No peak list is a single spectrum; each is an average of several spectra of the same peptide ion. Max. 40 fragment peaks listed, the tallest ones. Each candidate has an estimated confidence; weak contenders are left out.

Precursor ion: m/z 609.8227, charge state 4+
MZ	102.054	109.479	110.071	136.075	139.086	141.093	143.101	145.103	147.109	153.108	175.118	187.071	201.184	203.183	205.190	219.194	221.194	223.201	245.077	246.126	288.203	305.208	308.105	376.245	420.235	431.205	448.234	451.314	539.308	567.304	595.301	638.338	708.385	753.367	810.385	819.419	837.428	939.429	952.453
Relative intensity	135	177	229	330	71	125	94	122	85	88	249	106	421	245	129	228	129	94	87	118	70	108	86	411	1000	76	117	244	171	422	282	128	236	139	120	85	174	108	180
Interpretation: (itraq8)-DFADGELK(itraq8)DELFC(cam)IR
Conf.: 99%
Mods: an iTRAQ 8-plex tag on the N-terminus, an iTRAQ 8-plex tag on K8 and carbamidomethylation on C13
Monoisotopic mass: 2435.2616 Da
Bond coverage: 13 of 14
Interpreted peaks: 102.054 E immonium, 175.118 y1, 187.071 int(AD), 245.077 int(DE), 288.203 y2, 305.208 whole tag, 308.105 int(FC(cam)), 420.235 b1, 431.205 y3-NH3, 448.234 y3, 539.308 a2, 567.304 b2, 595.301 y4, 638.338 b3, 708.385 y5, 753.367 b4, 810.385 b5, 819.419 y6-H2O, 837.428 y6, 939.429 b6, 952.453 y7

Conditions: Sample species: Arabidopsis thaliana. Fragmentation by HCD.